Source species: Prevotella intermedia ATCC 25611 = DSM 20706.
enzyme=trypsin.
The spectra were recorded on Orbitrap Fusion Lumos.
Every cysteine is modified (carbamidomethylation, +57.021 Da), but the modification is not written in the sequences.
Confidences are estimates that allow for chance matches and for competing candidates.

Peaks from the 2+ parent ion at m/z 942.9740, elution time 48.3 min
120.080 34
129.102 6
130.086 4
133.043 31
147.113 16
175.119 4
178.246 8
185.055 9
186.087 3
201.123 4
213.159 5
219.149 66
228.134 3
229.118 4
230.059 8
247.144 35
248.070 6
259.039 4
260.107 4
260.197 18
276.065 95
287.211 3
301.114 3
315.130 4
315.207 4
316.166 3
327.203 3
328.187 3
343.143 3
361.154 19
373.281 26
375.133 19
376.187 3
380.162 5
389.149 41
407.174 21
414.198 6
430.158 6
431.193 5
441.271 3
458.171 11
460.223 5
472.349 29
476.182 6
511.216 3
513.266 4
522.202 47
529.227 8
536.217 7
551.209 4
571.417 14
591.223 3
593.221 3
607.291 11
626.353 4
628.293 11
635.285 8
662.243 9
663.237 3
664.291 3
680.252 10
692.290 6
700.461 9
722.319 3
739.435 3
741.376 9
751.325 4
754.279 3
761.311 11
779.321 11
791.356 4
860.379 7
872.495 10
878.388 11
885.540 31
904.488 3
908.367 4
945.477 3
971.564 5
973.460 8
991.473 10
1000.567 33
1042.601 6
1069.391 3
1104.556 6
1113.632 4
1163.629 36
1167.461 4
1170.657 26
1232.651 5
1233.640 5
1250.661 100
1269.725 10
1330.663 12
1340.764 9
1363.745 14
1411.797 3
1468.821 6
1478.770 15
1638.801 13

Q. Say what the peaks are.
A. 147.113 = y1 +K | 260.197 = y2 +L | 373.281 = y3 +L | 472.349 = y4 +V | 571.417 = y5 +V | 700.461 = y6 +E | 885.540 = y8 +GQ | 1000.567 = y9 +D | 1163.629 = y10 +Y | 1250.661 = y11 +S | 1363.745 = y12 +I | 1478.770 = y13 +D | 1638.801 = y14 +C | 247.144 = b2 +FV | 407.174 = b3 +C | 522.202 = b4 +D | 635.285 = b5 +I | 722.319 = b6 +S | 129.102 = y1-H2O | 130.086 = y1-NH3 | 1232.651 = y11-H2O | 1233.640 = y11-NH3 | 219.149 = a2 | 607.291 = a5 | 186.087 = int GQ | 201.123 = int IS | 213.159 = int VL | 229.118 = int DI | 248.070 = int CD-CO | 260.107 = int VC | 276.065 = int CD | 301.114 = int DGQ | 315.130 = int GQE | 328.187 = int EVV | 375.133 = int VCD | 389.149 = int CDI | 414.198 = int GQEV | 430.158 = int DGQE | 441.271 = int EVVL | 476.182 = int CDIS | 120.080 = F immonium | 133.043 = C(cam) immonium

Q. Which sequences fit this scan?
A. FVCDISYDGQEVVLLK
Certainty: 0.99
Competing matches: none

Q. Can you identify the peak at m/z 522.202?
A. m/z 522.202 represents b4, namely the first 4 residues (FVCD), charge 1+.

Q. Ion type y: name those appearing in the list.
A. y1, y2, y3, y4, y5, y6, y8, y9, y10, y11, y12, y13 and y14.

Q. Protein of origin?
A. GTPase Obg (obg, A0A2G9IDW6), residues 107 to 122; number of other genes with the same peptide: 1.